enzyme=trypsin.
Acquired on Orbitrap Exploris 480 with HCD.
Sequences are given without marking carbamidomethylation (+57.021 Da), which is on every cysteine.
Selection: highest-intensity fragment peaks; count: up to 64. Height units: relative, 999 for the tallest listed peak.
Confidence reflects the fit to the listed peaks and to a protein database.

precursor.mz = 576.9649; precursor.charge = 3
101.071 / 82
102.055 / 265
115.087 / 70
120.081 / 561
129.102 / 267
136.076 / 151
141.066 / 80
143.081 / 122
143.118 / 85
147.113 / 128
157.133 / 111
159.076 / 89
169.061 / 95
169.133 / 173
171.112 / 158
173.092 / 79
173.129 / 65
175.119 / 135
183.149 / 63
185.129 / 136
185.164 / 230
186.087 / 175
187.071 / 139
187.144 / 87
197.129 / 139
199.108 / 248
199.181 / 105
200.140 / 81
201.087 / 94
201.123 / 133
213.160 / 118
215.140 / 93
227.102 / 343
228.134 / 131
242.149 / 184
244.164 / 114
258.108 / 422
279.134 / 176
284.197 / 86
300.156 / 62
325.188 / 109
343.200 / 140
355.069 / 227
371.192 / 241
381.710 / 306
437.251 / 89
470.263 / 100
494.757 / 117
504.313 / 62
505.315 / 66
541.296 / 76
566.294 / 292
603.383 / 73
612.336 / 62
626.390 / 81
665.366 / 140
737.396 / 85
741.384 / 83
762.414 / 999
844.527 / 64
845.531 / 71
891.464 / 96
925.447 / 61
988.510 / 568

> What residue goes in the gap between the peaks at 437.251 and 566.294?
Here the gap is 129.043, a match for glutamate (E) with its residue mass of 129.043.

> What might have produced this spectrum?
ADAIVAAEPEPVEYVR
Estimated confidence: firm, 99%
Close rivals: none

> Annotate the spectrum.
imm(E) 102.055
int AA-CO 115.087
imm(Y) 136.076
int AA 143.081
int VA-CO 143.118
int AI-CO 157.133
a2 159.076
b2-H2O 169.061
int PV-CO 169.133
int VA 171.112
int AE-CO 173.092
y1 175.119
int AI 185.129
int IV-CO 185.164
b2 187.071
int PV 197.129
int EP-CO 199.108
int AE 201.087
int IV 213.160
int EP 227.102
int VAA 242.149
b3 258.108
int AIV 284.197
int DAI 300.156
a4 343.200
b4 371.192
y6(2+) 381.710
y3 437.251
b5 470.263
y8(2+) 494.757
b6 541.296
y4 566.294
b7 612.336
y5 665.366
b8 741.384
y6 762.414
y7 891.464
y8 988.510

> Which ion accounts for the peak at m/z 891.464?
The m/z 891.464 peak is y7, meaning the last 7 residues (EPVEYVR), charge 1+.

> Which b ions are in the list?
b2, b3, b4, b5, b6, b7 and b8.